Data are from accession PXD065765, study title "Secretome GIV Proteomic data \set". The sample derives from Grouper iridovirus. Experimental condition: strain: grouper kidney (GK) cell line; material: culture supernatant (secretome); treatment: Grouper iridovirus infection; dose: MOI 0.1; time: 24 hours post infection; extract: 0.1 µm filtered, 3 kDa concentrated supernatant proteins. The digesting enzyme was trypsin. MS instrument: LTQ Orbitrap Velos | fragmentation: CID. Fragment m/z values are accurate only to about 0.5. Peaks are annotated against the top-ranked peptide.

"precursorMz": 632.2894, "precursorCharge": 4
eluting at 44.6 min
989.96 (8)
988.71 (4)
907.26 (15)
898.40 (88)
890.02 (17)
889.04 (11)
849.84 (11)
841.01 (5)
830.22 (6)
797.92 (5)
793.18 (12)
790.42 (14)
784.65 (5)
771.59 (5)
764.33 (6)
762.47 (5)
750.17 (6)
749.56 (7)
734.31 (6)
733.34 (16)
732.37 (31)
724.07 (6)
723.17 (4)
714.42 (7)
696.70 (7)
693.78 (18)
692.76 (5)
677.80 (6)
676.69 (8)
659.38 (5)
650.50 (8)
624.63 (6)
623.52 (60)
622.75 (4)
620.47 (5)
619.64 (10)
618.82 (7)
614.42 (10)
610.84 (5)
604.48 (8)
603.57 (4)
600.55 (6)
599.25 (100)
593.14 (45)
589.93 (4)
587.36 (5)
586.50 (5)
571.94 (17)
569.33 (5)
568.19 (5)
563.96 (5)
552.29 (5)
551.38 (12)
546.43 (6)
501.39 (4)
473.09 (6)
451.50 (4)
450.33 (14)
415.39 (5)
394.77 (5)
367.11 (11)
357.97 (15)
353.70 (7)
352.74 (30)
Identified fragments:
450.33  y4
551.38  y5 +T
849.84  y14++
898.40  y15++ +P
599.25  y15+++
790.42  y20+++
732.37  b7
367.11  b7++
907.26  b16++
889.04  y15-H2O++
357.97  y6++ or b7-H2O++
451.50  y4 M+1
552.29  y5 M+1
733.34  b7 M+1
Ranking:
1) GTGKEC[Carbamidomethyl]VPNSNERYYGYTGAFR [0.90]
Modifications: carbamidomethylation on C6 | Chemical formula: C109H160N32O36S | Theoretical neutral mass: 2525.1394 Da | Precursor error: -4.3 ppm | Protein's organism: Bos taurus | Precursor neutral mass: 2525.128 Da